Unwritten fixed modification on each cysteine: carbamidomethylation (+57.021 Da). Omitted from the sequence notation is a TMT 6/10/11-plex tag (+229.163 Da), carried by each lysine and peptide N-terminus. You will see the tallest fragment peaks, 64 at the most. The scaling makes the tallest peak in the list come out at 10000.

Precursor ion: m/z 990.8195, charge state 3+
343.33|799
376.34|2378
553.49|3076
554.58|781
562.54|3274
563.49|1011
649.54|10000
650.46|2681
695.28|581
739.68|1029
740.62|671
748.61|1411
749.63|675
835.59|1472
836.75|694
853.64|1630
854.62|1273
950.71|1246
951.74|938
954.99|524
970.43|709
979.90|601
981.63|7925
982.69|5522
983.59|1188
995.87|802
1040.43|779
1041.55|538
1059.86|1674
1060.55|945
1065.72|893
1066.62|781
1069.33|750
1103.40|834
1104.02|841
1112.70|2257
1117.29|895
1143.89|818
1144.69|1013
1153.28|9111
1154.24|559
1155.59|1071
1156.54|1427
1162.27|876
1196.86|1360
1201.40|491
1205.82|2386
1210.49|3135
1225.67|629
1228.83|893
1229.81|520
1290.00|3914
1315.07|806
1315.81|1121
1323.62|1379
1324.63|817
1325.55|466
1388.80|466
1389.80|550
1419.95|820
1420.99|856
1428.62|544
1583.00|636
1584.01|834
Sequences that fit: {"LPIWNQPPDEYCYDDSVSWK": "99%"}
Mods: only the fixed ones; Chemical formula: C131[13C]8H198N28[15N]2O40S; Monoisotopic mass: 2969.4311 Da; Precursor mass error: +1.9 ppm; Bonds covered: 15 of 19; Taxon: Mus musculus; Measured neutral mass: 2969.437 Da; Residues the ladder does not order: P2-I3, P7-E10
Fragment annotation: 343.33 b1, 376.34 y1, 553.49 b3, 554.58 b3+i, 562.54 y2, 563.49 y2+i, 649.54 y3, 650.46 y3+i, 739.68 b4, 748.61 y4, 749.63 y4+i, 835.59 y5, 836.75 y5+i, 853.64 b5, 950.71 y6, 951.74 y6+i, 981.63 b6, 982.69 b6+i, 995.87 y14²⁺, 1059.86 y15²⁺ or b15-H2O²⁺, 1065.72 y7, 1103.40 b16-H2O²⁺, 1228.83 y8, 1229.81 y8+i, 1315.07 y19²⁺, 1388.80 y9, 1419.95 b10, 1420.99 b10+i, 1583.00 b11

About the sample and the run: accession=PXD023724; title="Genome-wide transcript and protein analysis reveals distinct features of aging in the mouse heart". In terms of species, the sample is from Mus musculus. The peptides come from proteins digested with trypsin. Instrument and fragmentation method: Orbitrap Fusion, CID. The fragment scans are low resolution (about ±0.5 m/z).